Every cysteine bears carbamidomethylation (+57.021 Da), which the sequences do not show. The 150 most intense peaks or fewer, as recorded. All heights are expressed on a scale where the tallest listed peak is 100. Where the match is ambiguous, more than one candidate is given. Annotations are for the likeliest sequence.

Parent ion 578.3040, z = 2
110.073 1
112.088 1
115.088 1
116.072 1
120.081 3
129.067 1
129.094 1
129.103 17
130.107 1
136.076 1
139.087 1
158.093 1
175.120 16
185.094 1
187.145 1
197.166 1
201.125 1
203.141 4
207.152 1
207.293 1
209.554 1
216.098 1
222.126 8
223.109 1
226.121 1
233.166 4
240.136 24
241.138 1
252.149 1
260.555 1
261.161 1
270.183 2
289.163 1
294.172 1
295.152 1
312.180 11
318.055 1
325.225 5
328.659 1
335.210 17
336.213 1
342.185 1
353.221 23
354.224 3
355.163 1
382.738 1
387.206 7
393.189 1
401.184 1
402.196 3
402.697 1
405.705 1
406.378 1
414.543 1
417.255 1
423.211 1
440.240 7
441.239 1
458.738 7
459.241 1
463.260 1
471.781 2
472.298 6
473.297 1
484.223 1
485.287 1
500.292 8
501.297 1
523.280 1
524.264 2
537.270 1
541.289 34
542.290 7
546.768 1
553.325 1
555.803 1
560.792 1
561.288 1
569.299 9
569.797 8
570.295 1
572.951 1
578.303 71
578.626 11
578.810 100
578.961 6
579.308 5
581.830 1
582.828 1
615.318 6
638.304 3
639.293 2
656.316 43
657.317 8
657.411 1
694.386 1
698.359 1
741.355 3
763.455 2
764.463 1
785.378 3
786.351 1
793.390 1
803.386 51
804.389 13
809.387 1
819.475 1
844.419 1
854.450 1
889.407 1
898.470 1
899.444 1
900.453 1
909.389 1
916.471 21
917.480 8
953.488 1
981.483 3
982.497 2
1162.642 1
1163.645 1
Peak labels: 110.073 (imm H), 112.088 (imm R-NH3), 120.081 (imm F), 158.093 (y1-NH3+), 175.120 (y1+), 222.126 (b2-H2O+), 223.109 (b2-NH3+), 233.166 (internal-LF-CO), 240.136 (b2+), 241.138 (b2+ 13C), 261.161 (internal-LF), 294.172 (y2-H2O+), 295.152 (y2-NH3+), 312.180 (y2+), 325.225 (a3+), 328.659 (y5++), 335.210 (b3-H2O+), 336.213 (b3-H2O+ 13C), 353.221 (b3+), 354.224 (b3+ 13C), 393.189 (y6-H2O++), 402.196 (y6++), 402.697 (y6++ 13C), 423.211 (y3-NH3+), 440.240 (y3+), 458.738 (y7++), 459.241 (y7++ 13C), 472.298 (a4+), 473.297 (a4+ 13C), 500.292 (b4+), 501.297 (b4+ 13C), 523.280 (y4-H2O+), 524.264 (y4-NH3+), 541.289 (y4+), 542.290 (y4+ 13C), 569.299 (precursor-H2O++), 569.797 (precursor-H2O++ 13C), 570.295 (precursor-H2O++ 13C2), 578.303 (precursor++), 578.810 (precursor++ 13C), 579.308 (precursor++ 13C2), 615.318 (b5+), 638.304 (y5-H2O+), 639.293 (y5-NH3+), 656.316 (y5+), 657.317 (y5+ 13C), 698.359 (b6-H2O+), 785.378 (y6-H2O+), 786.351 (y6-NH3+), 803.386 (y6+), 804.389 (y6+ 13C), 844.419 (b7+), 899.444 (y7-NH3+), 900.453 (y7-NH3+ 13C), 916.471 (y7+), 917.480 (y7+ 13C), 953.488 (a8+), 981.483 (b8+)
ID: (pyro)-QKLFDTQHR
How sure: confident
Modifications: cyclisation to pyroglutamate on the N-terminus; Formula: C51H78N16O15; Theoretical neutral mass: 1154.5833 Da; Bond coverage: 7 of 8; Protein match: tRNA wybutosine-synthesizing protein 2 homolog (TRMT12, Q53H54); Location: 40-48; Protein's organism: Homo sapiens; Observed mass: 1154.593 Da

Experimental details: Sampled organism(s): Homo sapiens. Digest: trypsin. The method of fragmentation was HCD.